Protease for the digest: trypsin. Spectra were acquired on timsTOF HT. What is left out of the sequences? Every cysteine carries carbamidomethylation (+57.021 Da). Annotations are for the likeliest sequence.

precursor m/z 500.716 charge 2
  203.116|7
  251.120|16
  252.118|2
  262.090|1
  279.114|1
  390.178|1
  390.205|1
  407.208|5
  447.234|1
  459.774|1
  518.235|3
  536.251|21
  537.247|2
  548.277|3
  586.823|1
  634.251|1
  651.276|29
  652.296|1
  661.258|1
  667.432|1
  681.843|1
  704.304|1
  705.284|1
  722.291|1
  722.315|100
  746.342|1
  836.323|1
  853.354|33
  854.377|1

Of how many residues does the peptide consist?
The peptide is 8 residues long.

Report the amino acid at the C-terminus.
Residue: arginine (R).

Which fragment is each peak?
{"a2+": 251.120, "b2+": 279.114, "y3-NH3+": 390.178, "y3+": 407.208, "y4-H2O+": 518.235, "y4+": 536.251, "y5-NH3+": 634.251, "y5+": 651.276, "y6-H2O+": 704.304, "y6-NH3+": 705.284, "y6+": 722.315, "y7-NH3+": 836.323, "y7+": 853.354}

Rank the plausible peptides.
FMADEMTR 99%

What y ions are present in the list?
y3, y4, y5, y6 and y7.

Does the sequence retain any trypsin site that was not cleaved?
There are none.

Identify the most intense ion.
m/z 722.315 is y6+: the last 6 residues (ADEMTR), charge 1+.

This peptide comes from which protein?
Roadblock/LAMTOR2 domain-containing protein (NEF87_005051, A0ABY6I1V9), residues 14 to 21.